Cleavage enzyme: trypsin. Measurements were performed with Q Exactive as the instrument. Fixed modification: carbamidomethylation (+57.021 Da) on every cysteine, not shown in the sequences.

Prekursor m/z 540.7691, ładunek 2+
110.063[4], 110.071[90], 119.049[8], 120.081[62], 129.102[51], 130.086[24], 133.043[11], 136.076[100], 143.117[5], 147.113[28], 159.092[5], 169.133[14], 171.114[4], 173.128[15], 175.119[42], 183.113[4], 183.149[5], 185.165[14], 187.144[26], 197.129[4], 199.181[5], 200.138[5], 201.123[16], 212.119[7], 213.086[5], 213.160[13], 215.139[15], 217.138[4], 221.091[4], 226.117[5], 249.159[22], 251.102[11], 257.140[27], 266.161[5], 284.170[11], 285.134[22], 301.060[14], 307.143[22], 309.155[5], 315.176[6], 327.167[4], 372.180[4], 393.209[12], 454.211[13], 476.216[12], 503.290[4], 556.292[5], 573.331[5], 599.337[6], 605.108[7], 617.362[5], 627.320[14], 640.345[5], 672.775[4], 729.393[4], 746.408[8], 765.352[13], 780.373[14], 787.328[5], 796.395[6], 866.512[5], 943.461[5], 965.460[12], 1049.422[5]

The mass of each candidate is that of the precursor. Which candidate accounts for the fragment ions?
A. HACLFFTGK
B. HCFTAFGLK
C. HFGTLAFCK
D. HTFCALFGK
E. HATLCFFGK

C.

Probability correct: 99%
Assignments:
110.071,imm(H)
120.081,imm(F)
129.102,y1-H2O
147.113,y1
257.140,a2
130.086,y1-NH3
285.134,b2
307.143,y2
627.320,b6
454.211,y3
133.043,imm(C(cam))
796.395,y7
943.461,y8
556.292,b5